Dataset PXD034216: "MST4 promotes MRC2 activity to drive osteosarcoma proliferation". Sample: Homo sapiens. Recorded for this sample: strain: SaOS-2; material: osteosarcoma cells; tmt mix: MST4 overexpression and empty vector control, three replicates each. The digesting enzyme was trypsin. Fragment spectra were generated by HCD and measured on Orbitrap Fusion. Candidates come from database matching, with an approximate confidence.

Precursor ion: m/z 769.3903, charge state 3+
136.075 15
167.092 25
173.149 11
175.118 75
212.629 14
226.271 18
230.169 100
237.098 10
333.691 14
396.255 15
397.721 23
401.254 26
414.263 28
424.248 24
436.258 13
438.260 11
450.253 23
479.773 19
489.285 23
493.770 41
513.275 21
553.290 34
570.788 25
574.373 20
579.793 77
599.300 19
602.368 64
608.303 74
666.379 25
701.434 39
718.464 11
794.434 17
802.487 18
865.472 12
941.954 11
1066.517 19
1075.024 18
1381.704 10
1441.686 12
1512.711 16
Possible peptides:
- [TMT6plex]-H[Carbamidomethyl]ELQANC[Carbamidomethyl]YEEVK[TMT6plex]DR 90%
Modified residues: a TMT 6/10/11-plex tag on the N-terminus, carbamidomethylation on H1, carbamidomethylation on C7 and a TMT 6/10/11-plex tag on K12; Calculated monoisotopic mass: 2305.1527 Da; Share of listed intensity explained: 44%; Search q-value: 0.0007; Protein: Cofilin-1 (CFL1, P23528); Residues: 133-146; Taxon: Homo sapiens
Annotation: 175.118 y1 | 438.260 y5(2+) | 1441.686 y9 | 1512.711 y10 | 941.954 y13(2+) | 424.248 b1 | 212.629 b1(2+) | 553.290 b2 | 666.379 b3 | 333.691 b3(2+) | 794.434 b4 | 397.721 b4(2+) | 865.472 b5 | 1066.517 b13(2+) | 493.770 y6-18(2+) | 396.255 a1 | 136.075 imm Y | 230.169 cleaved tag